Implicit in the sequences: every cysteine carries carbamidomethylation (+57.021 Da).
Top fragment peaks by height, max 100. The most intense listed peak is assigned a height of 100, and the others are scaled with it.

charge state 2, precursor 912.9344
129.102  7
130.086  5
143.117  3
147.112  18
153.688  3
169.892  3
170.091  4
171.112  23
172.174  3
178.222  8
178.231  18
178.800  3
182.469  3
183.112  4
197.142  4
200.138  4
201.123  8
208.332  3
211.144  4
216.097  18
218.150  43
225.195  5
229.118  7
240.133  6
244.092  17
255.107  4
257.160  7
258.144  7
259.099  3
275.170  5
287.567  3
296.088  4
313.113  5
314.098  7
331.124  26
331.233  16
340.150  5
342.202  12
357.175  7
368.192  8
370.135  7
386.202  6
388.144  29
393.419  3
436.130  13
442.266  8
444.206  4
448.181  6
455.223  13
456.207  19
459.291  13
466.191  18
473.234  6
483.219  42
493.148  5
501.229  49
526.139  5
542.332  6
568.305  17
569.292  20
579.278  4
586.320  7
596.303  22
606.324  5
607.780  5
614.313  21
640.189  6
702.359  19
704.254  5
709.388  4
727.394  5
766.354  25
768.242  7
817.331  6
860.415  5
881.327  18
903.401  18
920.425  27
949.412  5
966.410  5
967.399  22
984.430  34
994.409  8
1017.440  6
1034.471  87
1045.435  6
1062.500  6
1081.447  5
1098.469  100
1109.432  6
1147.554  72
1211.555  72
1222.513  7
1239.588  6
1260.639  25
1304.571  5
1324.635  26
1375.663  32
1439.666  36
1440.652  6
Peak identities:
y1-H2O 129.102
y1-NH3 130.086
a2 143.117
y1 147.112
b2 171.112
y2-H2O 200.138
y2-NH3 201.123
int(SQ) 216.097
y2 218.150
int(DL) 229.118
b3-H2O 240.133
int(QD) 244.092
b3 258.144
int(SQD-H2O) 313.113
int(SQD) 331.124
y3 331.233
int(DLL) 342.202
int(QDL) 357.175
b4-H2O 368.192
b4 386.202
int(GSQD) 388.144
int(CM(ox)Q) 436.130
y4-NH3 442.266
int(SQDL) 444.206
y4 459.291
a5 473.234
b5-H2O 483.219
int(NW(diox)C) 493.148
b5 501.229
int(W(diox)CM(ox)) 526.139
y5-CH4SO 542.332
a6 586.320
b6-H2O 596.303
y5 606.324
b6 614.313
y6-CH4SO 702.359
b7-H2O 709.388
b7 727.394
y6 766.354
y7-CH4SO 920.425
y7-NH3 967.399
y7 984.430
y8-CH4SO 1034.471
y8-NH3 1081.447
y8 1098.469
y9-CH4SO 1147.554
y9 1211.555
y10-CH4SO 1260.639
y10 1324.635
y11-CH4SO 1375.663
y11 1439.666
Best match: LGSQDLLNW(diox)CM(ox)QIAK
Assignment confidence: highly likely
Next best: n/a
Mods: dioxidation on W9 and oxidation on M11
Theoretical neutral mass: 1823.8546 Da
Mass error: -0.2 ppm
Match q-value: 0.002
Source protein: Receptor tyrosine-protein kinase erbB-2 (ERBB2, P04626)
Position in protein: 817-831
Organism: Homo sapiens

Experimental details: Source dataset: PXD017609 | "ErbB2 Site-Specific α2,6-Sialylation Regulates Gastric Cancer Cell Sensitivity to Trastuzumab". Source species: Homo sapiens. Recorded for this sample: material: ErbB2 immunoprecipitate, gel band. Digestion was done with trypsin. Run on Orbitrap Fusion, fragmented with HCD.